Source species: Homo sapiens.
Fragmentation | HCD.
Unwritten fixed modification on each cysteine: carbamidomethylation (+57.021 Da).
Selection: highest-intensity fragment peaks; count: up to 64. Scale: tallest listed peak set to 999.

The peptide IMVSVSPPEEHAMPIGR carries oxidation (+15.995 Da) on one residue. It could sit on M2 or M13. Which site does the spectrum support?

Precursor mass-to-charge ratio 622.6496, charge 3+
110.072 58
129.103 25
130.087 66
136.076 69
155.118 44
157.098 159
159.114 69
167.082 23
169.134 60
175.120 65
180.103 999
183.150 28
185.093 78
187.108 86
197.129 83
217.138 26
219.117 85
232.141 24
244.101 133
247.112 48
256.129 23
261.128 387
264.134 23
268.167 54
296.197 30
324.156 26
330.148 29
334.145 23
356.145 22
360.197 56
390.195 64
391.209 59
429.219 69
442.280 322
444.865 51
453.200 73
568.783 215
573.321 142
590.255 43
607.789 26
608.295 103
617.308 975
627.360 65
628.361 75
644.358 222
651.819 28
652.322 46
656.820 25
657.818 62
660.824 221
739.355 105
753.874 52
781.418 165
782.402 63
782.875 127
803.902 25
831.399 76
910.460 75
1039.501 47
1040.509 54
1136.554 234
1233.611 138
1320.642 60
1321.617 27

Ion(s) b2 at 261.128, y11^2 at 617.308 and y10 at 1136.554: match for M2, no match for M13. The site turns out to be M2: IM[+15.9949]VSVSPPEEHAMPIGR.

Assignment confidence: 0.99
Ion assignments:
617.308  y11^2
261.128  b2
442.280  y4
1136.554  y10
644.358  y6
660.824  y12^2
568.783  y10^2
781.418  y7
157.098  internal SP-CO
573.321  y5
1233.611  y11
187.108  internal VS
219.117  internal M[+15.9949]V-CO
197.129  b2-CH4SO
185.093  internal SP
910.460  y8
453.200  internal PPEE
429.219  b4-H2O
159.114  internal VS-CO
175.120  y1
1320.642  y12
391.209  y7^2
110.072  H immonium
360.197  b3
268.167  internal PIG
1040.509  y9+i
753.874  y14^2
247.112  internal M[+15.9949]V
1039.501  y9
590.255  internal PPEEH
296.197  b3-CH4SO
651.819  y12-H2O^2
324.156  internal PPE
232.141  y2
334.145  internal M[+15.9949]VS
167.082  internal SP-H2O
356.145  internal PEE